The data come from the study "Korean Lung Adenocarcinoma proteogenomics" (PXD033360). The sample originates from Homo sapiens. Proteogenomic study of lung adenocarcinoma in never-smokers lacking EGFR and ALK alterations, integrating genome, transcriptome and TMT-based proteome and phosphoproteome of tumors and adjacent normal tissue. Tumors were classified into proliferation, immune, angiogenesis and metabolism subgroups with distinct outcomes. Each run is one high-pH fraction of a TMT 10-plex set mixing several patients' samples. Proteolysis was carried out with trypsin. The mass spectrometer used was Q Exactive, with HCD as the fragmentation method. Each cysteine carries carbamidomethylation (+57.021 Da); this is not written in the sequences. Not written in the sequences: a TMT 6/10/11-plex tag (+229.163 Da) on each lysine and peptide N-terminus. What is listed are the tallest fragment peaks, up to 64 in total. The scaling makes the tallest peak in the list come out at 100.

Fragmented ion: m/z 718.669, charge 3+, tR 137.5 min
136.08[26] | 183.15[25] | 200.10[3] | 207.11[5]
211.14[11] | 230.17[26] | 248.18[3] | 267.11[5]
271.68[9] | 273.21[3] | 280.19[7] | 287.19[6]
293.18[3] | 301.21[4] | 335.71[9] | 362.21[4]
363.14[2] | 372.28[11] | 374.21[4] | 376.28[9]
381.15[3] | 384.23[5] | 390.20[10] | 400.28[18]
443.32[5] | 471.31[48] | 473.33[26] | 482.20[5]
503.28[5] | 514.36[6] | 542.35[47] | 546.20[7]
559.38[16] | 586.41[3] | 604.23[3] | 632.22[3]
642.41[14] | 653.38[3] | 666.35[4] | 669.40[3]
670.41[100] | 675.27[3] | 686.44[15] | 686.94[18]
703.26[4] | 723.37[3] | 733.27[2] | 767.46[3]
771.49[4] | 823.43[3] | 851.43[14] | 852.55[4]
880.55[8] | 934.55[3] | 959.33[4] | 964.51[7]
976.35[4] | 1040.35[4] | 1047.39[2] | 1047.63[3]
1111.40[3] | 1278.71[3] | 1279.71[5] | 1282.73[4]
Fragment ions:
ion	m/z
y4	546.20
y8	1040.35
y9	1111.40
b1	287.19
b2	400.28
b3	471.31
b4	542.35
b5	670.41
b6	767.46
b7	880.55
y4-CH4SO	482.20
y8-CH4SO	976.35
y9-CH4SO	1047.39
b5-NH3	653.38
a2	372.28
a3	443.32
a4	514.36
a5	642.41
a7	852.55
internal PL-CO	183.15
internal AQ	200.10
internal PL	211.14
internal HE	267.11
internal NHE-H2O	363.14
internal PLY	374.21
internal NHE	381.15
immonium Y	136.08
cleaved tag	230.17
Sequence: GIAAQPLYAGYCNHENM[Oxidation] (prob. 98%)
Mods: oxidation on M17
Calculated mass: 2152.9873 Da
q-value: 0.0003
Source protein: Beta-hexosaminidase subunit beta (HEXB, P07686)
Residues: 540-556
Neutral mass: 2152.985 Da